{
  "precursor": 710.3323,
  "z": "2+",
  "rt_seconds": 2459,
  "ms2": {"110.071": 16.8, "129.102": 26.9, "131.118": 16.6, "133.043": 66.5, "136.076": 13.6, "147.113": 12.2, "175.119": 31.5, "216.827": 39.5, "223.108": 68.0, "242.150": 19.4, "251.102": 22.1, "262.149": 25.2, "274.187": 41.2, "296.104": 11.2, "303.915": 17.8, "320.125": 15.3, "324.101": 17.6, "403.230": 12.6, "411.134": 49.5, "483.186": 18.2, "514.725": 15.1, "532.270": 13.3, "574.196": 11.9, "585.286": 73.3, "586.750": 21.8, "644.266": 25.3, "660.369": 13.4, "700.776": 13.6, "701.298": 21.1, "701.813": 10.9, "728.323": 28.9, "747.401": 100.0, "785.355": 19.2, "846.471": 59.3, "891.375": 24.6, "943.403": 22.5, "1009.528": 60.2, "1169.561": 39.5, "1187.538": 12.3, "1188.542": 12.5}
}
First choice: SYC[Carbamidomethyl]YVSKEEVR 0.99
Backbone bonds with an ion: 9 of 10
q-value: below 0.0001
Protein match: Isopentenyl-diphosphate Delta-isomerase 1 (Idi1, P58044)
Organism: Mus musculus
Residues whose order the peaks leave open: S1-Y2
Peak assignments: 747.401 -> y6, 585.286 -> y9(2+), 223.108 -> a2, 133.043 -> immonium C(cam), 1009.528 -> y8, 846.471 -> y7, 411.134 -> b3, 274.187 -> y2, 1169.561 -> y9, 175.119 -> y1, 251.102 -> b2, 324.101 -> internal YC[Carbamidomethyl], 136.076 -> immonium Y, 660.369 -> y5, 532.270 -> y4, 403.230 -> y3, 574.196 -> b4, 296.104 -> internal YC[Carbamidomethyl]-CO, 701.813 -> precursor-NH3(2+)

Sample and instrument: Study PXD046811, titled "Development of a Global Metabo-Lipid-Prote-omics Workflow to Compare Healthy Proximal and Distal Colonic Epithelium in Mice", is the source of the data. The sample was taken from Mus musculus. Sample details: genotype: wild type; health: healthy. Proteolytic enzyme: trypsin. Mass spectrometer Q Exactive HF-X, fragmentation HCD.